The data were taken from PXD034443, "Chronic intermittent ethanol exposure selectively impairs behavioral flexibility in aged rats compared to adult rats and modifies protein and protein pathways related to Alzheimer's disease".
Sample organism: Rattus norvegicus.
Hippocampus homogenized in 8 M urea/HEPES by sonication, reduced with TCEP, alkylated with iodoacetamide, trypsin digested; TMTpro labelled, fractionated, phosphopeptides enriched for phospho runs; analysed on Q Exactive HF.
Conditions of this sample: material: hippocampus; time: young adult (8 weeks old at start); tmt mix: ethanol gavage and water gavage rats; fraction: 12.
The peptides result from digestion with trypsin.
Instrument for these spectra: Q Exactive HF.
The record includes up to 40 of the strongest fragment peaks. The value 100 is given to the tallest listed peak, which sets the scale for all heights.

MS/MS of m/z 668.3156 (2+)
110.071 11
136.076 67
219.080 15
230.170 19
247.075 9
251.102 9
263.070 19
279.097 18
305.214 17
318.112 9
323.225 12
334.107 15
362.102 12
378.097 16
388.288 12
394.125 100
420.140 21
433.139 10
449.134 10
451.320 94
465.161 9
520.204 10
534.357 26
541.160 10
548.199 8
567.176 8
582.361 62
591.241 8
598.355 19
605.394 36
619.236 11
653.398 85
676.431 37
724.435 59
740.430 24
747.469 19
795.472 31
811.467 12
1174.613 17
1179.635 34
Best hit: YDDM[+15.9949]AAAMK[+304.2071]
Est. probability: 0.99
Modifications: oxidation on M4 and a TMTpro tag on K9; Formula: C50[13C]7H91N11[15N]2O19S2; Calculated mass: 1334.6171 Da; Matched intensity: 63%; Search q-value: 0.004; Observed mass: 1334.617 Da; Residues the ladder does not order: Y1-D2
What each peak is: 394.125 -> b3+ | 451.320 -> y1+ | 653.398 -> y3+ | 136.076 -> Y immonium | 582.361 -> y2+ | 724.435 -> y4+ | 795.472 -> y5+ | 263.070 -> int. DM[+15.9949] | 279.097 -> b2+ | 305.214 -> whole tag | 378.097 -> int. DDM[+15.9949] | 219.080 -> int. M[+15.9949]A | 334.107 -> int. DM[+15.9949]A | 619.236 -> b6-CH4SO+ | 541.160 -> b4+ | 449.134 -> int. DDM[+15.9949]A | 251.102 -> a2+ | 548.199 -> b5-CH4SO+